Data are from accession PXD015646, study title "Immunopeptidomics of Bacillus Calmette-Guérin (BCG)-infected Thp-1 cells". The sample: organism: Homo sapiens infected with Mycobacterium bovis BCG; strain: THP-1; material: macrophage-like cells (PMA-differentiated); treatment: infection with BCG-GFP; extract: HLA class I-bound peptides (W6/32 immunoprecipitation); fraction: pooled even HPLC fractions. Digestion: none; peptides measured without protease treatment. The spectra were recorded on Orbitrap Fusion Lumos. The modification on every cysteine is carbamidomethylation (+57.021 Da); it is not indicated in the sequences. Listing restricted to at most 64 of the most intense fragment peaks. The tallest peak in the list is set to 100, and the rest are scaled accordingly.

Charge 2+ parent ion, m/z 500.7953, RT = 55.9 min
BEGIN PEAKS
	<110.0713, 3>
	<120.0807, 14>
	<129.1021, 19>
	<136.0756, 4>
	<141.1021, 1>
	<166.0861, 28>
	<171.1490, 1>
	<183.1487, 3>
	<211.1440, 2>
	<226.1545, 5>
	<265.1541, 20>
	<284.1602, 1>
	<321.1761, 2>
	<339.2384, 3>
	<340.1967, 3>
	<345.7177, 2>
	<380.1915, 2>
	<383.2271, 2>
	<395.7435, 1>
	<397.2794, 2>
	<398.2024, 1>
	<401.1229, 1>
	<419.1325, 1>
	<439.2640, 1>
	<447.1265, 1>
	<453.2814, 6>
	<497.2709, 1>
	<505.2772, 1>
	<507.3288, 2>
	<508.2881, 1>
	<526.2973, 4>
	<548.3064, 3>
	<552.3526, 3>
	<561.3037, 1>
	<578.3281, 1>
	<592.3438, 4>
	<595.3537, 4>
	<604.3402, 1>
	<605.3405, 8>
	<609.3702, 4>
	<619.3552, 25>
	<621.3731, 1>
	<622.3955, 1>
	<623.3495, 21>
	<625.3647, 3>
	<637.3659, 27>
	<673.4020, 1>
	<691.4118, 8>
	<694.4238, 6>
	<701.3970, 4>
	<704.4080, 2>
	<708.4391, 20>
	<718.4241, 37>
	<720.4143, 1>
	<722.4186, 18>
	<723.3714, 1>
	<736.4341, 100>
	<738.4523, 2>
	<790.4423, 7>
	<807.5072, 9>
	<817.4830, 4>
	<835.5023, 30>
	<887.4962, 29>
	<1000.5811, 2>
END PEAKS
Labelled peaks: 736.4341: b7, 718.4241: b7-H2O, 835.5023: b8, 887.4962: y8, 166.0861: y1, 637.3659: b6, 619.3552: b6-H2O, 623.3495: internal PKNPSV, 265.1541: y2, 708.4391: a7, 120.0807: immonium F, 807.5072: a8, 790.4423: y7, 453.2814: b4, 226.1545: internal PK, 609.3702: a6, 339.2384: b3, 340.1967: internal PKN, 183.1487: a2, 548.3064: y5, 211.1440: b2, 383.2271: internal PSVV, 1000.5811: p, 284.1602: internal PSV, 398.2024: internal NPSV
Potential peptides:
1. LPKNPSVVF, 99%
Modified residues: none
Precursor error: +0.7 ppm
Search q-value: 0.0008
From protein: Protein furry homolog-like (FRYL, O94915)
Position in protein: 2375-2383
Stretches of unproven order: P5-S6